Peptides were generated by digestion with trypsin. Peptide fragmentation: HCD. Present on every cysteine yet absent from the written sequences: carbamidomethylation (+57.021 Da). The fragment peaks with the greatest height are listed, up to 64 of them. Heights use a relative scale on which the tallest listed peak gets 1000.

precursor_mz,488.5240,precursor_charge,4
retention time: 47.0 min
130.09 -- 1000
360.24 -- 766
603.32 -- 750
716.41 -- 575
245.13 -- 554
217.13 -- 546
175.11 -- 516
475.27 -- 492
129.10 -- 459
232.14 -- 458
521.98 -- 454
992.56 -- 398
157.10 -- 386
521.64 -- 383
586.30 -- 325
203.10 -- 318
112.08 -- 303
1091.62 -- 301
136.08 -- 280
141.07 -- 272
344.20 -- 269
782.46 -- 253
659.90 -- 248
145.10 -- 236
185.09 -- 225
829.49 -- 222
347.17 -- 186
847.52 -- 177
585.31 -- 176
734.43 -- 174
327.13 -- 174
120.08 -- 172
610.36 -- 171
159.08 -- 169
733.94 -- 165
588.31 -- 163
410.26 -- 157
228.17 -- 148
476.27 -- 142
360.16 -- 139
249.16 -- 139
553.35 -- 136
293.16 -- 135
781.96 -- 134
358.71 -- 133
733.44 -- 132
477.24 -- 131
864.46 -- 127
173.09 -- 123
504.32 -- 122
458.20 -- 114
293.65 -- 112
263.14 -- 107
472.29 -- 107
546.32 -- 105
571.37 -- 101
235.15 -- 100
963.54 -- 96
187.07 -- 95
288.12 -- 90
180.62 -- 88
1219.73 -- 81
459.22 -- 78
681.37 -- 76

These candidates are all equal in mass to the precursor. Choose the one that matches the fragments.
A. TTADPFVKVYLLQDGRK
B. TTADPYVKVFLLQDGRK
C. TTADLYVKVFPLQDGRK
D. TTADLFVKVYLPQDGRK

A
The number of matched b and y ions is 16 for A, 10 for B, 8 for C and 6 for D.

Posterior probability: 99%
Peak labels: 120.08 -> immonium F, 129.10 -> y_1-H2O, 130.09 -> y_1-NH3, 136.08 -> immonium Y, 145.10 -> int. TA-CO, 159.08 -> int. AD-CO, 173.09 -> int. TA, 175.11 -> a_2, 180.62 -> y_3²⁺, 185.09 -> b_2-H2O, 187.07 -> int. AD, 203.10 -> b_2, 217.13 -> int. PF-CO, 228.17 -> int. VK, 235.15 -> int. VY-CO, 245.13 -> int. PF, 263.14 -> int. VY, 288.12 -> int. TAD, 293.16 -> y_5-H2O²⁺, 293.65 -> y_5-NH3²⁺, 344.20 -> int. PFV, 358.71 -> y_6²⁺, 360.24 -> y_3, 459.22 -> int. DPFV, 472.29 -> int. PFVK, 504.32 -> int. KVYL, 521.64 -> y_13³⁺, 521.98 -> y_13³⁺ M+1, 546.32 -> y_9²⁺, 585.31 -> y_5-H2O, 586.30 -> y_5-NH3, 603.32 -> y_5, 610.36 -> y_10²⁺, 659.90 -> y_11²⁺, 716.41 -> y_6, 733.44 -> y_12²⁺, 733.94 -> y_12²⁺ M+1, 734.43 -> int. PFVKVY, 781.96 -> y_13²⁺, 782.46 -> y_13²⁺ M+1, 829.49 -> y_7, 992.56 -> y_8, 1091.62 -> y_9, 1219.73 -> y_10